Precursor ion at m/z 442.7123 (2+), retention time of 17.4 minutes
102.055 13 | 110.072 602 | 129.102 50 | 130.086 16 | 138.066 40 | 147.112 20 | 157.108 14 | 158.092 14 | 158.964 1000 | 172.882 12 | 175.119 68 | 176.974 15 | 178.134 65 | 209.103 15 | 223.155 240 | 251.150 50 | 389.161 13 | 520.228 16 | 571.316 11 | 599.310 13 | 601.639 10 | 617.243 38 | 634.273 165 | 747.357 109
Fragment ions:
| m/z | ion |
|---|---|
| 175.119 | y_1 +R |
| 520.228 | y_4 +NC(+57.02)A |
| 634.273 | y_5 +N |
| 747.357 | y_6 +I |
| 251.150 | b_2 +HI |
| 157.108 | y_1-H2O |
| 158.092 | y_1-NH3 |
| 389.161 | y_3-NH3 |
| 617.243 | y_5-NH3 |
| 223.155 | a_2 |
| 110.072 | H immonium |
Proposed sequence: HINNC(+57.02)AR
Confidence in the match: 99%
Elemental formula: C34H57N15O11S | Monoisotopic mass: 883.4083 Da | Mass error: +2.0 ppm | Source protein: Protein IMPACT (Impact, O55091) | Protein's organism: Mus musculus | Stretches of unproven order: N4-A6

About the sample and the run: Sample: Mus musculus. Hippocampi homogenised in 25 mM ammonium bicarbonate, digested in-solution with trypsin, and analysed by label-free LC-MS/MS on a Q Exactive. Sample details: strain: C57BL/6J; material: hippocampus; time: 7 days after status epilepticus induction. Digestion protease: trypsin. Instrument for these spectra: Q Exactive.